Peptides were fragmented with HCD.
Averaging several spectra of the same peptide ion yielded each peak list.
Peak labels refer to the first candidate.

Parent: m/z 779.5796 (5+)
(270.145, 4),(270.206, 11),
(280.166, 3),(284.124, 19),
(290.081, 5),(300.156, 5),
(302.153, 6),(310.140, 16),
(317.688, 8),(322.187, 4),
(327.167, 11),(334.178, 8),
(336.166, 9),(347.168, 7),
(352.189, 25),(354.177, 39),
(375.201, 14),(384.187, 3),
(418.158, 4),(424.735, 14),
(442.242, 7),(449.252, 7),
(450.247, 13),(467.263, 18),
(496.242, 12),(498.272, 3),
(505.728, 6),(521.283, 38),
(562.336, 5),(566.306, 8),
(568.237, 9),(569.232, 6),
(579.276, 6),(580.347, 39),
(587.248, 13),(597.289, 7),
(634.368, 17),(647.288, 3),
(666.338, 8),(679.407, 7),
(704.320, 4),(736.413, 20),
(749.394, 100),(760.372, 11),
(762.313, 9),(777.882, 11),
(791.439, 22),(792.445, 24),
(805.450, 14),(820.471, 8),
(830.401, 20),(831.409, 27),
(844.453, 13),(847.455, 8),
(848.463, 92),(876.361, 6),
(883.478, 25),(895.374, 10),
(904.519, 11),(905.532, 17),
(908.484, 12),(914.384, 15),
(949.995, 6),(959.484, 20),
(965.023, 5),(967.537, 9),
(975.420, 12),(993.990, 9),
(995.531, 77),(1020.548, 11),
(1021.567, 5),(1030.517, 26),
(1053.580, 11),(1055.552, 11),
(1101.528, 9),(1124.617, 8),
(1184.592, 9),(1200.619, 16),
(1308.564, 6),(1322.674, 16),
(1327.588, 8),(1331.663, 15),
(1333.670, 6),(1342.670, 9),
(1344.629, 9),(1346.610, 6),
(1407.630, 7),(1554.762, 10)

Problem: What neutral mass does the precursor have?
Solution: Computed: 3892.862 Da. Method: (m/z − 1.00728) × 5.

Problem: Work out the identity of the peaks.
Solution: 354.177 = y3 +TPH, 467.263 = y4 +L, 580.347 = y5 +L, 908.484 = y8 +DNV, 1055.552 = y9 +F, 1184.592 = y10 +E, 1344.629 = y11 +C[Carbamidomethyl], 1554.762 = y13 +PL, 777.882 = y13++, 993.990 = y17++, 322.187 = b3 +HLA, 450.247 = b5 +GA, 521.283 = b6 +A, 634.368 = b7 +I, 317.688 = b7++, 749.394 = b8 +D, 375.201 = b8++, 848.463 = b9 +V, 424.735 = b9++, 995.531 = b10 +F, 498.272 = b10++, 1322.674 = b13 +PTE, 336.166 = y3-H2O, 449.252 = y4-H2O, 562.336 = y5-H2O, 1327.588 = y11-NH3, 820.471 = a9, 967.537 = a10, 270.145 = PAT internal, 290.081 = C[Carbamidomethyl]E internal, 300.156 = AID internal, 384.187 = PATN internal, 418.158 = TNSD internal, 496.242 = PTEPA internal, 597.289 = PTEPAT internal, 647.288 = PLC[Carbamidomethyl]EF internal, 762.313 = PLC[Carbamidomethyl]EFD internal

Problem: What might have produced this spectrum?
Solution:
1. HLAGAAIDVFPTEPATNSDPFTSPLC[Carbamidomethyl]EFDNVLLTPH (confidence 99%)

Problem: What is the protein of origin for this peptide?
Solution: D-3-phosphoglycerate dehydrogenase (serA, P0A9T0), residues 257 to 292.

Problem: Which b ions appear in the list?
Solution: b3, b5, b6, b7, b8, b9, b10 and b13.